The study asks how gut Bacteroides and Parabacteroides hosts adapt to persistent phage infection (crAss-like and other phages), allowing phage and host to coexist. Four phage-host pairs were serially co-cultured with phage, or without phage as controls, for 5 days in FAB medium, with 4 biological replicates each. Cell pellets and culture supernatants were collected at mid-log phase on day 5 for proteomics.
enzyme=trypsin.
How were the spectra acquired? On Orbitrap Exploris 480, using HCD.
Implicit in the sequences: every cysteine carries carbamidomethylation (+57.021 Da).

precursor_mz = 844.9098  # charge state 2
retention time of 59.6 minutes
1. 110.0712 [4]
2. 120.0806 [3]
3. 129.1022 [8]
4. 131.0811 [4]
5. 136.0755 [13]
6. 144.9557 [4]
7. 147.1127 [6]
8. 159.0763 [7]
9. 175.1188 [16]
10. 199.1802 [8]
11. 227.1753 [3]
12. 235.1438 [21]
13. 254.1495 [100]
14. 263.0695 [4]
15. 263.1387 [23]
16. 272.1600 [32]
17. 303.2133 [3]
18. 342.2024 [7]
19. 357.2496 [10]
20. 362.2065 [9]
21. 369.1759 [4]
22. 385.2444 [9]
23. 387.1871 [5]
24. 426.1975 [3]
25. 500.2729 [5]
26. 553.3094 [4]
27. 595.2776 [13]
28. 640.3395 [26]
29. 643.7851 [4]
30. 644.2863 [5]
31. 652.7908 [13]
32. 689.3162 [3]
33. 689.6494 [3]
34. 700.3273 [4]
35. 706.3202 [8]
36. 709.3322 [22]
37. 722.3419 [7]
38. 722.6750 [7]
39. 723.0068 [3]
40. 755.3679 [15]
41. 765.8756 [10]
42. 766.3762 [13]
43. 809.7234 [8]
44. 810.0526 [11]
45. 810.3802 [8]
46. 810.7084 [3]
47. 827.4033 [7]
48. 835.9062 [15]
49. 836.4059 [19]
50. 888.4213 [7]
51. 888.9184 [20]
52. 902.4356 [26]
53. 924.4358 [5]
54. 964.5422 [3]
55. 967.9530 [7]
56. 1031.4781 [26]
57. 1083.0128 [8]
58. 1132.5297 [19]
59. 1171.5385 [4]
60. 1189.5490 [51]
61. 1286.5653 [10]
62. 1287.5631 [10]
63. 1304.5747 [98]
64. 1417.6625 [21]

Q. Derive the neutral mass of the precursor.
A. The value is 1687.805 Da, the product of (m/z − 1.00728) and 2.

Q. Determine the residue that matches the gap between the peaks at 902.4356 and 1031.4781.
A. Gap of 129.0425 observed, consistent with residue mass 129.0426 for glutamate (E).

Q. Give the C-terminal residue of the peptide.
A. That is arginine (R).

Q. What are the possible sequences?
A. GTLIDGTEFDSSYKR
Confidence: 0.99

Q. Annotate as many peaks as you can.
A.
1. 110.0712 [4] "n/a"
2. 120.0806 [3] "immonium F"
3. 129.1022 [8] "n/a"
4. 131.0811 [4] "a2"
5. 136.0755 [13] "immonium Y"
6. 144.9557 [4] "n/a"
7. 147.1127 [6] "n/a"
8. 159.0763 [7] "b2"
9. 175.1188 [16] "y1"
10. 199.1802 [8] "int. LI-28"
11. 227.1753 [3] "int. LI"
12. 235.1438 [21] "n/a"
13. 254.1495 [100] "b3-18"
14. 263.0695 [4] "n/a"
15. 263.1387 [23] "n/a"
16. 272.1600 [32] "b3"
17. 303.2133 [3] "y2"
18. 342.2024 [7] "int. LID"
19. 357.2496 [10] "a4"
20. 362.2065 [9] "n/a"
21. 369.1759 [4] "n/a"
22. 385.2444 [9] "b4"
23. 387.1871 [5] "int. IDGT"
24. 426.1975 [3] "n/a"
25. 500.2729 [5] "b5"
26. 553.3094 [4] "y4"
27. 595.2776 [13] "y10^2"
28. 640.3395 [26] "y5"
29. 643.7851 [4] "y11-18^2"
30. 644.2863 [5] "y11-18^2+i"
31. 652.7908 [13] "y11^2"
32. 689.3162 [3] "n/a"
33. 689.6494 [3] "n/a"
34. 700.3273 [4] "y12-18^2"
35. 706.3202 [8] "n/a"
36. 709.3322 [22] "y12^2"
37. 722.3419 [7] "n/a"
38. 722.6750 [7] "n/a"
39. 723.0068 [3] "n/a"
40. 755.3679 [15] "y6"
41. 765.8756 [10] "y13^2"
42. 766.3762 [13] "y13^2+i"
43. 809.7234 [8] "n/a"
44. 810.0526 [11] "n/a"
45. 810.3802 [8] "n/a"
46. 810.7084 [3] "n/a"
47. 827.4033 [7] "n/a"
48. 835.9062 [15] "precursor-18^2"
49. 836.4059 [19] "precursor-18^2+i"
50. 888.4213 [7] "n/a"
51. 888.9184 [20] "n/a"
52. 902.4356 [26] "y7"
53. 924.4358 [5] "n/a"
54. 964.5422 [3] "n/a"
55. 967.9530 [7] "n/a"
56. 1031.4781 [26] "y8"
57. 1083.0128 [8] "n/a"
58. 1132.5297 [19] "y9"
59. 1171.5385 [4] "y10-18"
60. 1189.5490 [51] "y10"
61. 1286.5653 [10] "y11-18"
62. 1287.5631 [10] "y11-18+i"
63. 1304.5747 [98] "y11"
64. 1417.6625 [21] "y12"